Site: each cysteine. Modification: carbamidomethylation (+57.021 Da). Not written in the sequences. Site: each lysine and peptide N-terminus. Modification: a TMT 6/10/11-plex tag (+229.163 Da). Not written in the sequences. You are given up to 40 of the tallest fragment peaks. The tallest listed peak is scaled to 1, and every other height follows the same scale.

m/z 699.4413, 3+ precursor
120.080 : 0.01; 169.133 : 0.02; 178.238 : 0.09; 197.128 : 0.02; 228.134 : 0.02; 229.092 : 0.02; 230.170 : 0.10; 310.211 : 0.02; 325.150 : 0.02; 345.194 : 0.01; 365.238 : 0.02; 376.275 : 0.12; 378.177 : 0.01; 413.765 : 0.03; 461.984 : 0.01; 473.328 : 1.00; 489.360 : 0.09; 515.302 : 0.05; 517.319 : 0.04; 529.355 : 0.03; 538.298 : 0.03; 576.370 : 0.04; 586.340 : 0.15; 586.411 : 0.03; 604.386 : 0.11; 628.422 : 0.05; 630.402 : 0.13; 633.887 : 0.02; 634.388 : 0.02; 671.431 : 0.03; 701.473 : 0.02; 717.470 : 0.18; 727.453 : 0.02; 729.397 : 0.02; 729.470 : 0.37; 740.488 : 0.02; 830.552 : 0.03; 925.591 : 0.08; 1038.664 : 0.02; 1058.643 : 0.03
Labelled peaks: y1 +K (376.275); y2 +L (489.360); y3 +D (604.386); y4 +I (717.470); y5 +I (830.552); y7 +NN (1058.643); b3 +VTS (517.319); b4 +L (630.402); b5 +V (729.470); b7 +PV (925.591); a5 (701.473); int. LVP (310.211); int. PVLNN (538.298); intact tag (230.170)
Peptide: VTSLVPVLNNIIDLK 0.99
Molecular formula: C91[13C]8H172N20[15N]2O26 | Theoretical neutral mass: 2095.3022 Da | Error: -0.1 ppm | Intensity explained: 43% | Bond coverage: 10 of 14 | Protein: BPI fold-containing family A member 1 (BPIFA1, A0ABI8ACH5) | Location: 95-109 | Protein's organism: Felis catus | Residues the ladder does not order: V1-S3, P6-V7

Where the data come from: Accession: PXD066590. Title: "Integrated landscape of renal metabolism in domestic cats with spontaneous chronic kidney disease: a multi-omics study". Species of origin: Felis catus. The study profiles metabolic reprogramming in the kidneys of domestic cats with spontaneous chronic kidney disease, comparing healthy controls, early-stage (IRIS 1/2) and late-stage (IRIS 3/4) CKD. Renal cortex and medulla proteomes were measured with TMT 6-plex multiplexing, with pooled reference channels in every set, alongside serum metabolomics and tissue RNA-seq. The sample: material: kidney medulla. The proteins were cleaved with trypsin. Note that the instrument was Orbitrap Fusion Lumos.